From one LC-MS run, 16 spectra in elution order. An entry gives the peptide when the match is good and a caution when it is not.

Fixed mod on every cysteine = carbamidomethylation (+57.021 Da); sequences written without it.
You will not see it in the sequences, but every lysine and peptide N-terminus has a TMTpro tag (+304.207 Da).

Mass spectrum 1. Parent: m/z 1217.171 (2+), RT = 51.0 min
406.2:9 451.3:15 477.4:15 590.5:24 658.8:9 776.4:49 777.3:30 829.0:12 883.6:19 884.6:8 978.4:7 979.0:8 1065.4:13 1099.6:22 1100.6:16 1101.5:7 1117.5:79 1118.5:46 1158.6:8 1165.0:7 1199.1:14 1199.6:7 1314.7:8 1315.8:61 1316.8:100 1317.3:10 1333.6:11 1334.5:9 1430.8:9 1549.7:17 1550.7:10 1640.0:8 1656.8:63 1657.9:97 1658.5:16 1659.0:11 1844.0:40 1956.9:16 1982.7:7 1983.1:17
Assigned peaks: y1 +K = 451.3, y2 +K = 883.6, y4 +SE = 1099.6, y6 +SE = 1315.8, y7 +D = 1430.8, y9 +PE = 1656.8, y9(2+) = 829.0, y12(2+) +LGE = 979.0, b1 +T = 406.2, b2 +A = 477.4, b3 +L = 590.5, b5 +GE = 776.4, b8 +PED = 1117.5, b10 +SE = 1333.6, b12 +SE = 1549.7, y9-NH3 = 1640.0, b5 isotope = 777.3, y2 isotope = 884.6, y4 isotope = 1100.6, b8 isotope = 1118.5, b10 isotope = 1334.5, b12 isotope = 1550.7
Candidate peptides:
1) TALGEPEDSESEKK picked at isotope +1 [firm, 99%]
Modifications: only the fixed ones; Intensity explained: 58%; Bond coverage: 9 of 13

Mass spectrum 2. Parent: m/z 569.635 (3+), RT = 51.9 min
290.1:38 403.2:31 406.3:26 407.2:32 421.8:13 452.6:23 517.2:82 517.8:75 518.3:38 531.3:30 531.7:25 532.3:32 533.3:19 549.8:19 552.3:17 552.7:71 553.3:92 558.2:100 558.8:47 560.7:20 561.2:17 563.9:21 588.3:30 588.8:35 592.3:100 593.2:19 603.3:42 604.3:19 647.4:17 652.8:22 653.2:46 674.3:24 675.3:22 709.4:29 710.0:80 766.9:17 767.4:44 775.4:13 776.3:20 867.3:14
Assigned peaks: y2 +N[+0.9840]R = 290.1, y3 +L = 403.2, y4 +E = 532.3, y5 +A = 603.3, y6 +A = 674.3, y11(2+) = 558.2, b3 +STV = 592.3, b5 +PS = 776.3, b8(2+) +ADA = 517.2, b9(2+) +A = 552.7, b10(2+) +A = 588.3, b11(2+) +E = 653.2, b12(2+) +L = 709.4, b13(2+) +N[+0.9840] = 766.9, y8-H2O(2+) = 421.8, precursor-H2O(3+) = 563.9, b3 isotope = 593.2, y5 isotope = 604.3
Candidate peptides:
1) STVPSADAAAELN[+0.9840]R [good, 95%]
Modifications: deamidation on N13; Intensity explained: 50%; Bond coverage: 8 of 13

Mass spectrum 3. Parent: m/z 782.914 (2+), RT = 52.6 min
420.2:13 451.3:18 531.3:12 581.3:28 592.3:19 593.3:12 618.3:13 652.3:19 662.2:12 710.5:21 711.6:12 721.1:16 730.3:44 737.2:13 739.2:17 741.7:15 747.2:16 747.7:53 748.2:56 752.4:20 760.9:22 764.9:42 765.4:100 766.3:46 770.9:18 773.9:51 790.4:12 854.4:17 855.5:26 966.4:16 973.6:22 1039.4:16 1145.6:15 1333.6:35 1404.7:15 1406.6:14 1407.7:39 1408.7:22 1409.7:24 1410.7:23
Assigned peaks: y1 +K = 451.3, y4 +TAS = 710.5, b1 +D = 420.2, b3 +GD = 592.3, b5 +FD = 854.4, y4 isotope = 711.6
Candidate peptides:
1) DGDFDTASK picked at isotope +1 [tentative, 60%]

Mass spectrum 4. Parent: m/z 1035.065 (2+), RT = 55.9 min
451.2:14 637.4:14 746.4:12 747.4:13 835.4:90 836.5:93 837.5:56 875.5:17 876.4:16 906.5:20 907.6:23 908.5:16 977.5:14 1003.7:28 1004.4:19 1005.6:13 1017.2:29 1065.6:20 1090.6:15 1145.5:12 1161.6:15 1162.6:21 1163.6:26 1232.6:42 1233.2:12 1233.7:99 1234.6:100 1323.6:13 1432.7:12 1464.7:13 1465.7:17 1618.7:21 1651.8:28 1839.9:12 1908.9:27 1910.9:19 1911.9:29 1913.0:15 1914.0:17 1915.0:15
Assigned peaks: y1 +K = 451.2, y3 +GE = 637.4, y5 +PT = 835.4, y6 +A = 906.5, y7 +A = 977.5, b5 = 746.4, b6 +E = 875.5, b7 +Q = 1003.7, b8 +S = 1090.6, b9 +A = 1161.6, b10 +A = 1232.6
Candidate peptides:
1) LGEAAEQSAAPTGEK picked at isotope +2 [firm, 99%]
Modifications: only the fixed ones; Intensity explained: 26%; Bond coverage: 8 of 14

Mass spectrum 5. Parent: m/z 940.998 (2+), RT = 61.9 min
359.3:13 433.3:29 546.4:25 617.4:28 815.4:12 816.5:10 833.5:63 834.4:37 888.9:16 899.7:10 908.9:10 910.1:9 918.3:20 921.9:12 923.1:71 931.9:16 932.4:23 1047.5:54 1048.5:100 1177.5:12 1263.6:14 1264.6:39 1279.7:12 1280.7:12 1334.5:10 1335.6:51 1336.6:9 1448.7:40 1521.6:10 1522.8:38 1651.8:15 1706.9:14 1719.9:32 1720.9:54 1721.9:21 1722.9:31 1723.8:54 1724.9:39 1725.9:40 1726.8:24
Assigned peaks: y3 +ALR = 359.3, y11 = 1047.5, y13 +SE = 1263.6, y14 +A = 1334.5, b1 +Q = 433.3, b2 +L = 546.4, b3 +A = 617.4, b5 +SE = 833.5, b11 = 1335.6, b13 +AD = 1521.6, b5-H2O = 815.4, b5 isotope = 834.4, b11 isotope = 1336.6
Candidate peptides:
1) QLASEPGGAGYADALR picked at isotope +1 [good, 90%]
Modifications: only the fixed ones; Intensity explained: 31%; Bond coverage: 6 of 15

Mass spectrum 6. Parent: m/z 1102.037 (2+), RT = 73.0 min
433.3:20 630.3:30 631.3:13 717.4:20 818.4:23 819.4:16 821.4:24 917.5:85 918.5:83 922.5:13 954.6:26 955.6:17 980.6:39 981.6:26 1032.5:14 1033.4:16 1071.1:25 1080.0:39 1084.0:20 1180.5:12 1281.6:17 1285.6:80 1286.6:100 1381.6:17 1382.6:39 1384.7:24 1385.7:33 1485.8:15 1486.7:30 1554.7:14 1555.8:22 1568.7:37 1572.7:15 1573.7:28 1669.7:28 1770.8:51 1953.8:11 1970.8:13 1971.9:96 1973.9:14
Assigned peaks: y5 = 630.3, y6 +S = 717.4, y7 +T = 818.4, y8 +V = 917.5, y9 +D = 1032.5, y12 +TTF = 1381.6, b1 +Q = 433.3, b5 = 821.4, b6 +T = 922.5, b9 +TFD = 1285.6, b10 +V = 1384.7, b11 +T = 1485.8, b12 +S = 1572.7, b13 +P = 1669.7, b15 +WD = 1970.8, b12-H2O = 1554.7, b12-NH3 = 1555.8, b15-NH3 = 1953.8, y5 isotope = 631.3
Candidate peptides:
1) QTTGETTFDVTSPWDGR picked at isotope +1 [firm, 99%]
Modifications: only the fixed ones; Intensity explained: 39%; Bond coverage: 10 of 16

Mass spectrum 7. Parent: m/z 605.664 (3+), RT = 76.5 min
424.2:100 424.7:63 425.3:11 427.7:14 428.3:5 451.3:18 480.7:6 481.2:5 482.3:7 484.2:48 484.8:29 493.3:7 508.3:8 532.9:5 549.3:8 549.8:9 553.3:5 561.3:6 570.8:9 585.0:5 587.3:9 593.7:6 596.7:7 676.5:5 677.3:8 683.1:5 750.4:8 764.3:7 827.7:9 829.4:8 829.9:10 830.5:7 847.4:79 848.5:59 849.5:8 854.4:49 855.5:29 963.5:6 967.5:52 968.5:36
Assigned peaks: y3 +YLR = 451.3, y4 +G = 508.3, y7 +GGQ = 750.4, y8 +P = 847.4, y8(2+) = 424.2, y9(2+) +L = 480.7, b5 = 854.4, b5(2+) = 427.7, b6 +L = 967.5, b7(2+) +P = 532.9, b8(2+) +G = 561.3, b5 isotope = 855.5, b6 isotope = 968.5
Candidate peptides:
1) ISYADLPGGQGYLR picked at isotope +1 [good, 90%]
Modifications: only the fixed ones; Intensity explained: 53%; Bond coverage: 6 of 13

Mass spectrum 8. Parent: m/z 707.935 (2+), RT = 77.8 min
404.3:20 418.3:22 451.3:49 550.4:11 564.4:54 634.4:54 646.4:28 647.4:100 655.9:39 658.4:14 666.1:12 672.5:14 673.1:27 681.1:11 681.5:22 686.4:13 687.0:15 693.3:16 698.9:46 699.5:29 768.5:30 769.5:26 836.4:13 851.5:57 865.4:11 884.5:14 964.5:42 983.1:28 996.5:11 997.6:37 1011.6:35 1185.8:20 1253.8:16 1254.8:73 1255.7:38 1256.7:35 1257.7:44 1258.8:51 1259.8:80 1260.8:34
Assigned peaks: y1 +K = 451.3, y2 +V = 550.4, y3 +M = 681.5, y4 +S = 768.5, y6 +ID = 996.5, b1 +I = 418.3, b3 +ID = 646.4, y5-H2O = 865.4, precursor-H2O(2+) = 698.9
Candidate peptides:
1) IIDSMVK picked at isotope +1 [fair, 70%]

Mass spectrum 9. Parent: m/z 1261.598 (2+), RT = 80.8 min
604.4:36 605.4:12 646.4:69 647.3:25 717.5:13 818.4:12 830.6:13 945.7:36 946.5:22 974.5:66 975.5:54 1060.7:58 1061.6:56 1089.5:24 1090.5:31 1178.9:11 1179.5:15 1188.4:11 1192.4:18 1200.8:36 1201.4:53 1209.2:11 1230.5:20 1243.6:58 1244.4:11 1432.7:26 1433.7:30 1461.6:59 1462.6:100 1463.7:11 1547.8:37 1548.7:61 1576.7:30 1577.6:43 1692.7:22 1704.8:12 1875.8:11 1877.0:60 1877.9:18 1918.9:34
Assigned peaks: y6 = 646.4, y8 +GD = 818.4, y10 +GV = 974.5, y11 +D = 1089.5, y15 = 1461.6, y16 +D = 1576.7, b3 +IAD = 604.4, b4 +I = 717.5, b5 +I = 830.6, b6 +D = 945.7, b7 +D = 1060.7, b11 = 1432.7, b12 +D = 1547.8, b16 = 1875.8, b3 isotope = 605.4, y6 isotope = 647.3, b6 isotope = 946.5
Candidate peptides:
1) IADIIDDGAEDDGVGDGVEGER picked at isotope +1 [good, 90%]
Modifications: only the fixed ones; Intensity explained: 41%; Bond coverage: 9 of 21

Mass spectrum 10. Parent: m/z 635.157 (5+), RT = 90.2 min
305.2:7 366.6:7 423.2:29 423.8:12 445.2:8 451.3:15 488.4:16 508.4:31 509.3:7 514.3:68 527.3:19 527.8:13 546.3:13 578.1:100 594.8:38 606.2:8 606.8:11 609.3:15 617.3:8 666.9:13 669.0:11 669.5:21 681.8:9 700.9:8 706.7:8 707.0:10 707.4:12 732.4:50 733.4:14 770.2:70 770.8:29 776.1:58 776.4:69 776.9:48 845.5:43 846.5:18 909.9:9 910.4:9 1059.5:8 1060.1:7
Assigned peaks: y1 +K = 451.3, y2 +G = 508.4, y3 +T = 609.3, y3(2+) = 305.2, y7(2+) = 527.3, y12(3+) = 681.8, y13(3+) +G = 700.9, y15(3+) +PE = 776.4, b3 +VAA = 546.3, b5 +GE = 732.4, b5(2+) = 366.6, b6 +L = 845.5, b6(2+) = 423.2, b14(2+) = 1059.5, y2 isotope = 509.3, b5 isotope = 733.4, b6 isotope = 846.5
Candidate peptides:
1) VAAGELPEGWEEKLPAFETGK picked at isotope +1 [good, 90%]
Modifications: only the fixed ones; Intensity explained: 38%; Bond coverage: 9 of 20

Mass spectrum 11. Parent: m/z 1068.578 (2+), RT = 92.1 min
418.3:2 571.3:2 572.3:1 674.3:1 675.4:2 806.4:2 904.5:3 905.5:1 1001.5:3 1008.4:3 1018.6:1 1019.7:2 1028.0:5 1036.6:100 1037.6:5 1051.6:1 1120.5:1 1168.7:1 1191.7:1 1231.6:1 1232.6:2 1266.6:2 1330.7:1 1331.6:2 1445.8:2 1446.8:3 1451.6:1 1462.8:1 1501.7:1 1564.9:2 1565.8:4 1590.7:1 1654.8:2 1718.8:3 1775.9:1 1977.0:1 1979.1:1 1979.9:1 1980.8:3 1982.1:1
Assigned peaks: y10 = 1232.6, y14 = 1718.8, b1 +L = 418.3, b5 = 904.5, b7 +N[+0.9840]T = 1120.5, b8 +A = 1191.7, b11 +M[+15.9949]LN = 1565.8, b13 +PL = 1775.9, y12-NH3 = 1445.8, b6-H2O = 1001.5, b5 isotope = 905.5
Candidate peptides:
1) LQQMVN[+0.9840]TAM[+15.9949]LNPLWR [fair, 65%]
2) LQQ[+0.9840]MVNTAM[+15.9949]LNPLWR [speculative, 10%]

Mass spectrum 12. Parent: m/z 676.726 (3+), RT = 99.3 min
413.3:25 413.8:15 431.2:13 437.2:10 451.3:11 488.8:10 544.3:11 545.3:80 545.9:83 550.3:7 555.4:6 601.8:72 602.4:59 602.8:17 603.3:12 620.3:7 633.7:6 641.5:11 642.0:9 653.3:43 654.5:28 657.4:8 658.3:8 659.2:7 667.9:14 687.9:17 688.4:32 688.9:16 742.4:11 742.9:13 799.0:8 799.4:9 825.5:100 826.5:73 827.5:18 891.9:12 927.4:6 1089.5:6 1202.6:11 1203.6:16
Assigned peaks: y4 = 431.2, y5 +L = 544.3, y6 +L = 657.4, y8 +PA = 825.5, y13(2+) = 688.4, b4 = 653.3, b7(2+) +PPE = 488.8, b8 +L = 1089.5, b8(2+) = 545.3, b9 +L = 1202.6, b9(2+) = 601.8, b12(2+) +PAL = 742.4, b13(2+) +L = 799.4, b15(2+) +NA = 891.9, b16(2+) +A = 927.4, b10-H2O(2+) = 641.5, y8(2+) or y4-H2O = 413.3
Candidate peptides:
1) GYGAPPELLPALLNAAR picked at isotope +1 [good, 90%]
Modifications: only the fixed ones; Intensity explained: 50%; Bond coverage: 9 of 16

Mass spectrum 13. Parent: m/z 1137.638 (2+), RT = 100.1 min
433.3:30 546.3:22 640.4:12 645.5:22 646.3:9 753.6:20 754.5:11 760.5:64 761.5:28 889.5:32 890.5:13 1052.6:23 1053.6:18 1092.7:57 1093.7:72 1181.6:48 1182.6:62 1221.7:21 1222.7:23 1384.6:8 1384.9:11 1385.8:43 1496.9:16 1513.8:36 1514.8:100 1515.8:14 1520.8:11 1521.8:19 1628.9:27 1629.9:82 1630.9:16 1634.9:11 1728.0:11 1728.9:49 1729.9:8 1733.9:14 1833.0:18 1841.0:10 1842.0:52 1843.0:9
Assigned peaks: y6 = 640.4, y7 +I = 753.6, y10 +PIE = 1092.7, y11 +E = 1221.7, y12 +Y = 1384.9, y13 +E = 1513.8, y14 +D = 1628.9, y15 +V = 1728.0, y16 +L = 1841.0, b1 +Q = 433.3, b2 +L = 546.3, b3 +V = 645.5, b4 +D = 760.5, b5 +E = 889.5, b6 +Y = 1052.6, b7 +E = 1181.6, b10 +PIE = 1520.8, y13-NH3 = 1496.9, b3 isotope = 646.3, y7 isotope = 754.5, b4 isotope = 761.5, b5 isotope = 890.5, b6 isotope = 1053.6
Candidate peptides:
1) QLVDEYEPIEIVVGLPR picked at isotope +1 [firm, 98%]
Modifications: only the fixed ones; Intensity explained: 48%; Bond coverage: 9 of 16

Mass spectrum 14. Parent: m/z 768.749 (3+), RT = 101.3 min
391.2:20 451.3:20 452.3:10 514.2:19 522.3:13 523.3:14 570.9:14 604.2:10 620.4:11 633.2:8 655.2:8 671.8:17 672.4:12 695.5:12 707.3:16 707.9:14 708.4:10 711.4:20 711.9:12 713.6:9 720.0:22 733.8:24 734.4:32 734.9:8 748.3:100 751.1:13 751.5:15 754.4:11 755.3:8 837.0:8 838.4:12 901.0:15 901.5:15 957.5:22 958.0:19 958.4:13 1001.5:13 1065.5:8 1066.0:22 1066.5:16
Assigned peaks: y3 +SER = 391.2, y5 +EL = 633.2, b3 +AEV = 604.2
Candidate peptides:
1) AEVPLLVSEVAEEELSER picked at isotope +1 [tentative, 50%]

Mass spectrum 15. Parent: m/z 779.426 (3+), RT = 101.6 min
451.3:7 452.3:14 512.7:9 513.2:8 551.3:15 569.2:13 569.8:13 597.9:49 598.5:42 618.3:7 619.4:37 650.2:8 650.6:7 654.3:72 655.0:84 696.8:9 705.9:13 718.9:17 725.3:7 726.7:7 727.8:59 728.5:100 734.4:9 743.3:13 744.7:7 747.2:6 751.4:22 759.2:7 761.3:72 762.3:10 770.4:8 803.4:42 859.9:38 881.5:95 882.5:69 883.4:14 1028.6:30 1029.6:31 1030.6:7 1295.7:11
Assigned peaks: y9 = 881.5, y10 +F = 1028.6, b7(2+) = 512.7, b8(2+) +L = 569.2, b10(2+) +GL = 654.3, b11(2+) +F = 727.8, b3-H2O = 650.2, b11-H2O(2+) = 718.9
Candidate peptides:
1) AYELADGLGLFPDPALAAAR picked at isotope +1 [tentative, 60%]

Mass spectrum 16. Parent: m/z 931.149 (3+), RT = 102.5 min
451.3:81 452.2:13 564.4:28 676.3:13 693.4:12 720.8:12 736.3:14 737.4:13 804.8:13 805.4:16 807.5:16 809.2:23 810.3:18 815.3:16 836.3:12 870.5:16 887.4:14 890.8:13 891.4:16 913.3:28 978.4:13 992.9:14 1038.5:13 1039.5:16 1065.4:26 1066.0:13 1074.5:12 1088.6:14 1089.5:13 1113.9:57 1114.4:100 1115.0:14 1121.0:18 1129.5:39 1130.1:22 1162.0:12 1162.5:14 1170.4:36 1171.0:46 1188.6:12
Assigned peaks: y1 +K = 451.3, y2 +I = 564.4, y3 +E = 693.4, y4 +N = 807.5, b5 = 891.4, b6 +F = 1038.5, b10(2+) = 720.8, b16(2+) = 1113.9, b17(2+) +I = 1170.4, y1 isotope = 452.2
Candidate peptides:
1) LWASEFGQDTWDELNEIK picked at isotope +2 [good, 90%]
Modifications: only the fixed ones; Intensity explained: 32%; Bond coverage: 7 of 17

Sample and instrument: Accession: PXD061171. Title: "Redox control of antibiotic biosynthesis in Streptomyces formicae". Sample origin: Streptomyces formicae. The study examines how the formicamycin biosynthetic gene cluster in Streptomyces formicae is regulated by its pathway-specific regulators, including the redox-sensitive MarR-family repressor ForJ. Whole-cell proteomics compared wild type with a forJ deletion mutant grown on solid medium, using TMT16plex multiplexing with high-pH reversed-phase fractionation. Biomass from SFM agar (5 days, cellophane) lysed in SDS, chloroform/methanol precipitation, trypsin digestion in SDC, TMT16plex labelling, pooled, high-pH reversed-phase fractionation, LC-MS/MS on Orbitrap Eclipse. Sample conditions: material: whole-cell biomass; medium: SFM agar; time: 5 days growth. Peptides were generated by digestion with trypsin. Recorded with CID fragmentation (instrument: Orbitrap Eclipse). Low-resolution MS/MS; allow 0.5 m/z on fragment masses.